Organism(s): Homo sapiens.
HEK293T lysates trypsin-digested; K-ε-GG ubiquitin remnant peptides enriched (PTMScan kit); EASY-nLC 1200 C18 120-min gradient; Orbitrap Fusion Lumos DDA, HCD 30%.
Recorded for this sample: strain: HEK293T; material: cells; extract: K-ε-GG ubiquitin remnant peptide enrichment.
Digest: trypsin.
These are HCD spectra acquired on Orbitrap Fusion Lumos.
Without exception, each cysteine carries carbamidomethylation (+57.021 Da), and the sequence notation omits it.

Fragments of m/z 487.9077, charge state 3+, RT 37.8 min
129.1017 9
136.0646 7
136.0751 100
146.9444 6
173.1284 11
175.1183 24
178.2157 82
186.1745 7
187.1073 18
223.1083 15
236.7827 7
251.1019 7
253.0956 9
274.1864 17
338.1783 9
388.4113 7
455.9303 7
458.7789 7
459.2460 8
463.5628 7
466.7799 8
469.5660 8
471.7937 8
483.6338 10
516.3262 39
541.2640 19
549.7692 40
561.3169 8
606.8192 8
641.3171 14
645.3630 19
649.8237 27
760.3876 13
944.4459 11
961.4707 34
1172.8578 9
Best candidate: YSLHDNSEK[GG]VR
Estimated confidence: 0.99
Elemental formula: C61H96N20O22; Monoisotopic mass: 1460.7008 Da; Precursor mass error: +0.3 ppm; Cleavages seen: 8 of 10; Protein match: Condensin-2 complex subunit G2 (NCAPG2, Q86XI2); Position in protein: 466-476; Species: Homo sapiens; Precursor neutral mass: 1460.701 Da; Residues the ladder does not order: D5-S7
Fragment matches: 136.0751 [imm Y], 549.7692 [y8++], 516.3262 [y3], 961.4707 [y7], 649.8237 [y10++], 175.1183 [y1], 645.3630 [y4], 274.1864 [y2], 223.1083 [a2], 641.3171 [y10-NH3++], 944.4459 [y7-NH3], 338.1783 [internal SLH], 251.1019 [b2]